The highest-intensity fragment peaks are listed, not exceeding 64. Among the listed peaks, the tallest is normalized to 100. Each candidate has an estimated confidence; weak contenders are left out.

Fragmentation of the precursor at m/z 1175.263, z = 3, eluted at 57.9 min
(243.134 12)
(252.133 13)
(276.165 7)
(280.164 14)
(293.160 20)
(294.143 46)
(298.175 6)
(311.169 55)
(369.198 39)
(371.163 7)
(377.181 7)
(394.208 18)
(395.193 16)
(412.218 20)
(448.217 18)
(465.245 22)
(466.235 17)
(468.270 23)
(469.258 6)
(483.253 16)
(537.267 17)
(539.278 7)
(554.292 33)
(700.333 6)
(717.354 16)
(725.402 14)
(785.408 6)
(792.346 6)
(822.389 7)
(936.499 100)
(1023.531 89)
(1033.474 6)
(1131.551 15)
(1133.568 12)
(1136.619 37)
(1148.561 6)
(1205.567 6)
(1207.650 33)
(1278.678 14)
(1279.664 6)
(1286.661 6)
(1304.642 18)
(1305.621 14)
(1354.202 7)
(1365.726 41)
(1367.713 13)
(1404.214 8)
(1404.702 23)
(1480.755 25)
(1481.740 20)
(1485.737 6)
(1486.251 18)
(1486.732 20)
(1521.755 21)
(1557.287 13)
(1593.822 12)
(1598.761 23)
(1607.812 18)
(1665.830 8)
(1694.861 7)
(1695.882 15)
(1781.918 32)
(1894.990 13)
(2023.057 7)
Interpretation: NPVTAAYTVDVQNQQLSTLDSAALSPNGTVVHGR (99%)
Calculated mass: 3522.7703 Da | Explained intensity: 71% | Cleavages seen: 21 of 33 | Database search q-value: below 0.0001 | From protein: Uncharacterized protein (PTTT1_LOCUS40719, A0A8J9SDX5) | Precursor neutral mass: 3522.767 Da | Stretches of unproven order: N1-V3, T8-V11, Q12-Q14, P26-N27, G28-V30, H32-R34
Fragment matches: y9 936.50, y10 1023.53, b3 311.17, b3-NH3 294.14, y14 1365.73, y3 369.20, y11 1136.62, y12 1207.65, b6 554.29, y18 1781.92, y15 1480.76, y4 468.27, b5-H2O 465.25, b3-H2O 293.16, b4 412.22, b4-H2O 394.21, y28²⁺ isotope 1486.25, b5-NH3 466.24, b6-NH3 537.27, b4-NH3 395.19, b7 717.35, b5 483.25, b11 1131.55, y13 1278.68, y7 725.40, int PVT-H2O 280.16, y19 1894.99, y16 1593.82, y27²⁺ 1404.21, y17 1694.86, y20 2023.06, int QNQ 371.16, y28²⁺ 1485.74, b7-NH3 700.33, int PVT 298.18

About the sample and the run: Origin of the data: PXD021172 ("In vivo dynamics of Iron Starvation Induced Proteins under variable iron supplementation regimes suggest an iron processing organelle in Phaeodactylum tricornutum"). The analysed material came from Phaeodactylum tricornutum. Experimental condition: material: cells. The peptides come from proteins digested with trypsin. The spectra were recorded on Q Exactive Plus.